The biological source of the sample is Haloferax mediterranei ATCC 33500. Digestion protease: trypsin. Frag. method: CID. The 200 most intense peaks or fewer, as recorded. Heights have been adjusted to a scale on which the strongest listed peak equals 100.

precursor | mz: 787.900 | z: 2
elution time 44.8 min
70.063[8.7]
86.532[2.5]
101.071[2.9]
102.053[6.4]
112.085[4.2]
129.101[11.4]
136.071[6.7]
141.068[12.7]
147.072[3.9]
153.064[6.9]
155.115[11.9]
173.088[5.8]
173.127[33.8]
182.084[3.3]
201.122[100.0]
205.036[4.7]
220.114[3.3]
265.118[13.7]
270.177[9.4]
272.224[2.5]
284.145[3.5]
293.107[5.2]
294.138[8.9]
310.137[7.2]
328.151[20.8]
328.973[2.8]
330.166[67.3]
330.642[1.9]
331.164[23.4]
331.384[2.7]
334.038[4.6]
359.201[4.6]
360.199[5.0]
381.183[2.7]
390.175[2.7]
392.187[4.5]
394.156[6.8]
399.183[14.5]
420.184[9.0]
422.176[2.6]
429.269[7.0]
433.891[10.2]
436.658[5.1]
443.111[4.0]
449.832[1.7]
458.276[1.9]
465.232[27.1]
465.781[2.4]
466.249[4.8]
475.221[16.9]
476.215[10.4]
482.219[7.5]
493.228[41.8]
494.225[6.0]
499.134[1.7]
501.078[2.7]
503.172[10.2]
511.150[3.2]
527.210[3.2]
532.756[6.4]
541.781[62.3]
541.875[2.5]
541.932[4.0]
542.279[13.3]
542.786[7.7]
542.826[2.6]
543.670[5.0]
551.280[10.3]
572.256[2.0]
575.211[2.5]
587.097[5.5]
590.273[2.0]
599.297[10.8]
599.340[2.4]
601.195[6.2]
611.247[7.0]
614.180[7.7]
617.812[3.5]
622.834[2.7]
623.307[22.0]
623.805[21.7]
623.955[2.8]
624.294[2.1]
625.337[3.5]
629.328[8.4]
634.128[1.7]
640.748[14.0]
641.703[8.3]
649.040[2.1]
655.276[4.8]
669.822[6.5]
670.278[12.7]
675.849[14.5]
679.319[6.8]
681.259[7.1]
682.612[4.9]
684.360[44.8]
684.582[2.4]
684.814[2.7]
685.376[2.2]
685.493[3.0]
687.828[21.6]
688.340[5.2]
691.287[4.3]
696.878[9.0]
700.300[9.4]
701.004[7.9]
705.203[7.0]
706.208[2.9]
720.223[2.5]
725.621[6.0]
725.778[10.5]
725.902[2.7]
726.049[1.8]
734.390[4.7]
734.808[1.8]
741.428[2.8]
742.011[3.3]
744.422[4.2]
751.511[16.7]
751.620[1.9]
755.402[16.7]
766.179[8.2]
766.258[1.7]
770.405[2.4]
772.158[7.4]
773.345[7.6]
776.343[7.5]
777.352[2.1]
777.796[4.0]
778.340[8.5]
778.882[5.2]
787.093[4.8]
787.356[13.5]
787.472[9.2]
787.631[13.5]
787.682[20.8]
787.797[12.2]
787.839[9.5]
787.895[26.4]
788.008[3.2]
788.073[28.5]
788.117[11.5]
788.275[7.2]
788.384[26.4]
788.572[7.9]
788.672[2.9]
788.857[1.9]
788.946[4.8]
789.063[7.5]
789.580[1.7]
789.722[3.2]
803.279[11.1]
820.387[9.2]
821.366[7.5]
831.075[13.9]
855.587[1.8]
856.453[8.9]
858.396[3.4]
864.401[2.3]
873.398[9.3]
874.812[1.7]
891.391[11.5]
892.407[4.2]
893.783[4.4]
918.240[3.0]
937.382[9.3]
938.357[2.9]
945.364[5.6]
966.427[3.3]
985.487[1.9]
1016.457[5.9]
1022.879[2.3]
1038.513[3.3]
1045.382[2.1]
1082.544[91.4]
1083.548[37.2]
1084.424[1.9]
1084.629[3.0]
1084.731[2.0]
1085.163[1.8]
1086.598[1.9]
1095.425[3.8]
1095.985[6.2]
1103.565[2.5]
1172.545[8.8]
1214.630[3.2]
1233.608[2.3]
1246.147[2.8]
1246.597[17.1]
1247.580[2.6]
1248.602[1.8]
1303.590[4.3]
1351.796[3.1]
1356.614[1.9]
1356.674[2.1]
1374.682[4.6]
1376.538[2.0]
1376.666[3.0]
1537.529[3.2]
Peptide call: TVEYPETAPEVSPR, probability 0.90
PTMs: none; Molecular formula: C69H107N17O25; Intensity explained: 43%; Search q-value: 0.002; Source protein: (4Fe-4S)-binding protein (nuoI, I3R388); Protein positions: 22-35; Neutral mass: 1573.785 Da; Order not shown by the fragments: T1-V2, P9-E10, P13-R14
Peak assignments: 70.063: immonium P, 112.085: immonium R-NH3, 173.127: a2, 201.122: b2, 310.137: int. PET-H2O, 328.151: int. PET, 330.166: b3, 359.201: y3, 399.183: int. PETA, 458.276: y4, 465.232: a4, 475.221: b4-H2O, 493.228: b4, 541.781: y10^2, 542.279: y10^2 iso1, 542.786: y10^2 iso2, 590.273: b5, 623.307: y11^2, 623.805: y11^2 iso1, 679.319: y12-NH3^2, 684.360: y6, 687.828: y12^2, 755.402: y7, 778.882: precursor-H2O^2, 820.387: b7, 856.453: y8, 873.398: b8-H2O, 891.391: b8, 985.487: y9, 1082.544: y10, 1083.548: y10 iso1, 1303.590: b12, 1356.614: y12-H2O